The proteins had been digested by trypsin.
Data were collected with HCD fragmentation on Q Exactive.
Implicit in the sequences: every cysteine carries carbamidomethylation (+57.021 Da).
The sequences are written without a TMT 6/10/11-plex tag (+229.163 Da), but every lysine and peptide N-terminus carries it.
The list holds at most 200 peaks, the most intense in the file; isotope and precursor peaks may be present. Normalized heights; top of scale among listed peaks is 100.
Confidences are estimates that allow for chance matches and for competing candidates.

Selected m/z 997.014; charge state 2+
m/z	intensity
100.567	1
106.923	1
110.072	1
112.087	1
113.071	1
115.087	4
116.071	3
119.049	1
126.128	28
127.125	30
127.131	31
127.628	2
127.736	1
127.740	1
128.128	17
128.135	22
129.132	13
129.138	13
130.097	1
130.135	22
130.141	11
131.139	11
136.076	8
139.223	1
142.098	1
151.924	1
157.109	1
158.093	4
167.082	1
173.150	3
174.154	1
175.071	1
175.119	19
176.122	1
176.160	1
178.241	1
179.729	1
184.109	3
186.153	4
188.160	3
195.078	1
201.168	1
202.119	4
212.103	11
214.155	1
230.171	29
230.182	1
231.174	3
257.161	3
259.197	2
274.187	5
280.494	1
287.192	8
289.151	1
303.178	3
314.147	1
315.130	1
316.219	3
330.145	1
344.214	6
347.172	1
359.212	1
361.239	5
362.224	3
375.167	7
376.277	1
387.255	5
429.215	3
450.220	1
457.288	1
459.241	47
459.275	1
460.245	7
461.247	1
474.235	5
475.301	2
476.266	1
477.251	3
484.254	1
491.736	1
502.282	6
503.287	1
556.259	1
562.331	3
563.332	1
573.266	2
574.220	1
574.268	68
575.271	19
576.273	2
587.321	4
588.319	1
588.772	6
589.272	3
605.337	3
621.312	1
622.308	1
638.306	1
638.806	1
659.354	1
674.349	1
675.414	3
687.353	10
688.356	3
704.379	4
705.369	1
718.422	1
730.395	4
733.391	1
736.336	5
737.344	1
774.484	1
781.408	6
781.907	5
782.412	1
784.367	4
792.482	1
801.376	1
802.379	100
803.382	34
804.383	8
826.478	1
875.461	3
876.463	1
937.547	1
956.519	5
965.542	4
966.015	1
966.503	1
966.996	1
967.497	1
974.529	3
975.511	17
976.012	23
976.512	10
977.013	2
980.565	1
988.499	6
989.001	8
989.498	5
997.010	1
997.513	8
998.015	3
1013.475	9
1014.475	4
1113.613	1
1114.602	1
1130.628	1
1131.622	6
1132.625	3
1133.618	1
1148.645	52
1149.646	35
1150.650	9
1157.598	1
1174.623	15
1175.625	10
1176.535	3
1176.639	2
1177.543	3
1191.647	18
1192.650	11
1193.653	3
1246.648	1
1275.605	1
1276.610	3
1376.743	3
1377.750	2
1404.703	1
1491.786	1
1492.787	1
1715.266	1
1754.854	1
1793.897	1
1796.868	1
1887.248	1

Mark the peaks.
[(175.12, "y1"), (274.19, "y2"), (605.34, "y5"), (718.42, "y6"), (1191.65, "y10"), (287.19, "b1"), (344.21, "b2"), (459.24, "b3"), (574.27, "b4"), (687.35, "b5"), (802.38, "b6"), (1013.48, "b8"), (1176.54, "b9"), (1275.61, "b10"), (157.11, "y1-H2O"), (158.09, "y1-NH3"), (257.16, "y2-NH3"), (587.32, "y5-H2O"), (1174.62, "y10-NH3"), (556.26, "b4-H2O"), (784.37, "b6-H2O"), (259.20, "a1"), (316.22, "a2"), (659.35, "a5"), (988.50, "precursor-NH3(2+)"), (997.01, "precursor(2+)"), (175.07, "internal SS"), (184.11, "internal PN-CO"), (212.10, "internal PN"), (375.17, "internal PNY"), (474.24, "internal PNYV"), (674.35, "internal PNYVLS"), (112.09, "immonium R-NH3"), (136.08, "immonium Y"), (230.17, "intact tag"), (126.13, "reporter ion"), (127.13, "reporter ion"), (127.13, "reporter ion"), (128.13, "reporter ion"), (128.14, "reporter ion"), (129.13, "reporter ion"), (129.14, "reporter ion"), (130.14, "reporter ion"), (130.14, "reporter ion"), (131.14, "reporter ion"), (176.12, "y1+i"), (231.17, "intact tag+i"), (460.25, "b3+i"), (461.25, "b3+2i"), (575.27, "b4+i"), (576.27, "b4+2i"), (588.32, "y5-H2O+i"), (688.36, "b5+i"), (803.38, "b6+i"), (804.38, "b6+2i"), (989.00, "precursor-NH3(2+)+i"), (989.50, "precursor-NH3(2+)+2i"), (1014.48, "b8+i"), (1175.63, "y10-NH3+i"), (1176.64, "y10-NH3+2i"), (1177.54, "b9+i"), (1192.65, "y10+i"), (1193.65, "y10+2i")]

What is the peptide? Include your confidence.
#1 GGDDLDPNYVLSSR[Deamidated]VR (prob. 0.90)

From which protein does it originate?
Creatine kinase B-type (Ckb, Q04447), residues 117 to 132 (not unique: other genes encoding it, 1).

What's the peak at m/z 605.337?
Ion y5 is the peak at m/z 605.337: the last 5 residues (SSRVR), charge 1+.

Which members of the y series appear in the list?
y1, y2, y5, y6 and y10.